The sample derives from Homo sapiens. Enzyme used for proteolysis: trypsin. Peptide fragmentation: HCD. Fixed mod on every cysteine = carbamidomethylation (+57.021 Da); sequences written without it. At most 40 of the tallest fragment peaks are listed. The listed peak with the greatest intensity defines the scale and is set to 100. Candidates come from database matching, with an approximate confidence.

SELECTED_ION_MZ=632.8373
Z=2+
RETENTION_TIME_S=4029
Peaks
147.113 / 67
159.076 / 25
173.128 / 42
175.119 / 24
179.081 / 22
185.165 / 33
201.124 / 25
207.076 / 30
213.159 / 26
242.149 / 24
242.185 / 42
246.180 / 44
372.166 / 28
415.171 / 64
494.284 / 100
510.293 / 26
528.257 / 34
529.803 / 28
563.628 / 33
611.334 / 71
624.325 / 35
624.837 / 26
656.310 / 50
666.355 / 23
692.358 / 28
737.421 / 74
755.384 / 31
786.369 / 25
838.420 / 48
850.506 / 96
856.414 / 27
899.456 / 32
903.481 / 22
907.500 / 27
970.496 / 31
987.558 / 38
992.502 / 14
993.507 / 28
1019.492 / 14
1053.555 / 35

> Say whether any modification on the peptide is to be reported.
Yes, as follows: carbamylation on the N-terminus.

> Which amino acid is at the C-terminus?
K, lysine.

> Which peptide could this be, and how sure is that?
(+43.01)-YAHIQVTYVK
Posterior probability: 99%

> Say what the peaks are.
147.113,y1
173.128,internal VT-28
179.081,a1
201.124,internal VT
207.076,b1
242.149,internal IQ
246.180,y2
415.171,b3
494.284,y8^2
510.293,y4
528.257,b4
529.803,y9^2
624.325,precursor-17^2
656.310,b5
737.421,y6
755.384,b6
838.420,b7-18
850.506,y7
987.558,y8
1019.492,b8

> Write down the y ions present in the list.
y1, y2, y4, y6, y7, y8 and y9.

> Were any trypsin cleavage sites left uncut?
Zero.